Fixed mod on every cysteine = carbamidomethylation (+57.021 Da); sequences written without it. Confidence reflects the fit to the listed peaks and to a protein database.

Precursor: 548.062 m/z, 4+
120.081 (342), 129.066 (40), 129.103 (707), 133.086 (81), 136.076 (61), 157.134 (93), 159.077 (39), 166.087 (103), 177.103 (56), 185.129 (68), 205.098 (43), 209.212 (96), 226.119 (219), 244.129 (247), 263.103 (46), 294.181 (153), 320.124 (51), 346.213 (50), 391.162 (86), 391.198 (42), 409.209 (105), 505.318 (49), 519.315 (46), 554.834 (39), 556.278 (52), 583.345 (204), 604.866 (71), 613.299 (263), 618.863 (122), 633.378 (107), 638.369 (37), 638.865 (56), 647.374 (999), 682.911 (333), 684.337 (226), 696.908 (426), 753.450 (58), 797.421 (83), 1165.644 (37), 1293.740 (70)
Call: KGAGANILRGVAGAGVLAGFDKF, 99%
PTMs: none
Formula: C99H161N29O27
Backbone bonds with an ion: 12 of 22
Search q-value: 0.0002
Stretches of unproven order: K1-V11
Identified fragments:
120.081 imm(F)
129.066 int GA
157.134 int LA-CO
166.087 y1
177.103 int GF-CO
185.129 int LA
205.098 int GF
244.129 int DK
263.103 int FD
294.181 y2
320.124 int GFD
391.162 int AGFD
391.198 y3-H2O
409.209 y3
519.315 b11^2
554.834 b12^2
556.278 y4
583.345 b13^2
613.299 y5
618.863 b14^2
638.369 b15-H2O^2
638.865 b15-NH3^2
647.374 b15^2
684.337 y6
696.908 b16^2
753.450 b17^2
797.421 y7
1293.740 b15

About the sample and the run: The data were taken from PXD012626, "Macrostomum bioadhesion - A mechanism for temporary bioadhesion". Species: Macrostomum lignano. Sample details: strain: DV1; material: tail tissue; extract: deglycosylated. Proteolysis was carried out with Lys-N. Tandem mass spectra were obtained on Q Exactive by means of HCD fragmentation.